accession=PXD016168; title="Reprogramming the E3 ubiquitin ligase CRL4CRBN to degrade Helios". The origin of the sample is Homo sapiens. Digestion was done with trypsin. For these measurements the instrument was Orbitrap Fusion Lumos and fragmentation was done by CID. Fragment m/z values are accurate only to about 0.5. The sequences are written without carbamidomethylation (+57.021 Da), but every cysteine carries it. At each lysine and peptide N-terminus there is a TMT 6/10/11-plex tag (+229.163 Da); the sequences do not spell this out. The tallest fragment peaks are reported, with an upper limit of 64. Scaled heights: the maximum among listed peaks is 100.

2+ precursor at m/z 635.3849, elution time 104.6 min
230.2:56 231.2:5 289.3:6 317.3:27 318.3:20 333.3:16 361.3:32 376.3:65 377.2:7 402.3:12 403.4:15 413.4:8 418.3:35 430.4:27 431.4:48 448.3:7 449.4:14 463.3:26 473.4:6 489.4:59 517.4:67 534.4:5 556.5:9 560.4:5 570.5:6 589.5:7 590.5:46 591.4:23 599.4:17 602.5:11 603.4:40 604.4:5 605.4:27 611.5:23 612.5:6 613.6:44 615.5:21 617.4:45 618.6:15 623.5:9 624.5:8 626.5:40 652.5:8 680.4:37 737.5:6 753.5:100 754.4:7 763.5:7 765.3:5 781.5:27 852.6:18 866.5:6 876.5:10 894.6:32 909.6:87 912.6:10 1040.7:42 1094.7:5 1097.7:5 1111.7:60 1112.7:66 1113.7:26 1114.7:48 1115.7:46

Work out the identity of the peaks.
y1 +K (376.3); y3 +TL (590.5); y4 +Y (753.5); y5 +V (852.6); y6 +G (909.6); b1 +M (361.3); b2 +G (418.3); b3 +V (517.4); b4 +Y (680.4); b5 +T (781.5); b6 +L (894.6); b5-H2O (763.5); b6-H2O (876.5); a1 (333.3); a6 (866.5); y2 or a3 (489.4); precursor-H2O(2+) (626.5); y1 iso1 (377.2); y3 iso1 (591.4); y4 iso1 (754.4)

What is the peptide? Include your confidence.
  MGVYTLK | secure, 99%

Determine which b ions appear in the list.
b1, b2, b3, b4, b5 and b6.

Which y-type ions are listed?
y1, y3, y4, y5 and y6.